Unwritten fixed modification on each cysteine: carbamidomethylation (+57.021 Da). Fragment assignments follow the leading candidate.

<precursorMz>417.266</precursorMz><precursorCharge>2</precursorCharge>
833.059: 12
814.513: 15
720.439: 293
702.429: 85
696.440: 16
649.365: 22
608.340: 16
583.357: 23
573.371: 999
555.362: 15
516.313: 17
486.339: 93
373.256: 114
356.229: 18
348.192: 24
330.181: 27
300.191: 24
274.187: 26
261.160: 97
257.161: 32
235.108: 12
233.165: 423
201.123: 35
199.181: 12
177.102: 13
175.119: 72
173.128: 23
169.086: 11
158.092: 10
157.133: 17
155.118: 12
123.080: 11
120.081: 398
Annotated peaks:
175.119 → y1
274.187 → y2
373.256 → y3
486.339 → y4
573.371 → y5
720.439 → y6
261.160 → b2
348.192 → b3
158.092 → y1-17
257.161 → y2-17
356.229 → y3-17
555.362 → y5-18
702.429 → y6-18
330.181 → b3-18
233.165 → a2
173.128 → internal SI-28
201.123 → internal SI
235.108 → internal FS
300.191 → internal SIV
120.081 → immonium F
Match: LFSIVVR - high
PTMs: none; Molecular formula: C40H68N10O9; Theoretical neutral mass: 832.5171 Da; Cleavages seen: 6 of 6; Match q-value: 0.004

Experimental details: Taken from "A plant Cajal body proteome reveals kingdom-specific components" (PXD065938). The specimen is from Nicotiana benthamiana. Sample details: material: leaf nuclear fractions and isolated Cajal bodies; extract: fluorescence-activated sorted nuclei and particles, crosslink reversed; method: label-free, Orbitrap Exploris 480, top20 HCD; pooled peak list. Protein digestion was performed with trypsin. These are deconvoluted peaks, so an ion of higher charge, the precursor included, can appear at its 1+ m/z.